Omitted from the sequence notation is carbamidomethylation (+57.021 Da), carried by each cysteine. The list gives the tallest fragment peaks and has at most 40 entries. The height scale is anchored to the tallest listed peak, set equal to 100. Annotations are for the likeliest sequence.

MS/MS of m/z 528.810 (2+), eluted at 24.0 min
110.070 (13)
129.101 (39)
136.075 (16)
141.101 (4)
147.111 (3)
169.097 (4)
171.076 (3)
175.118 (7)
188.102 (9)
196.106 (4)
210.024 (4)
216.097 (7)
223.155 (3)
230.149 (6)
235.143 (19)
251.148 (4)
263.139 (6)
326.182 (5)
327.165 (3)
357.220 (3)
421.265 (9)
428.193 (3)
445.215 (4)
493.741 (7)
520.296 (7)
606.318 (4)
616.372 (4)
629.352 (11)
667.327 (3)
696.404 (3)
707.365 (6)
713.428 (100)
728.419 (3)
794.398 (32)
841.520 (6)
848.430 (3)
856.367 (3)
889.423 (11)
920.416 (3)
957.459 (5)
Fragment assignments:
y1 +R 175.118
y5 616.372
y6 +P 713.428
y6(2+) 357.220
y7 +K 841.520
y7(2+) 421.265
b2 +NT 216.097
y6-NH3 696.404
b3-H2O 326.182
b3-NH3 327.165
a2 188.102
precursor-NH3(2+) 520.296
internal TK 230.149
Suggested sequence: NTKPLLQSR [high]
Molecular formula: C45H81N15O14
Intensity explained: 43%
Backbone bonds with an ion: 4 of 8
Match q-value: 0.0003
Observed mass: 1055.605 Da
Residues the ladder does not order: N1-T2, L5-S8

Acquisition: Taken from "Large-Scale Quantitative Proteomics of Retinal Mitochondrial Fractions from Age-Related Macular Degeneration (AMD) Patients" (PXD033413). This sample is of Homo sapiens origin. Sample details: material: retinal pigment epithelium, organelle-enriched fraction; clinical group: no AMD (Minnesota Grading System stage 1). The proteins were cleaved with trypsin. MS instrument: Orbitrap Fusion Lumos.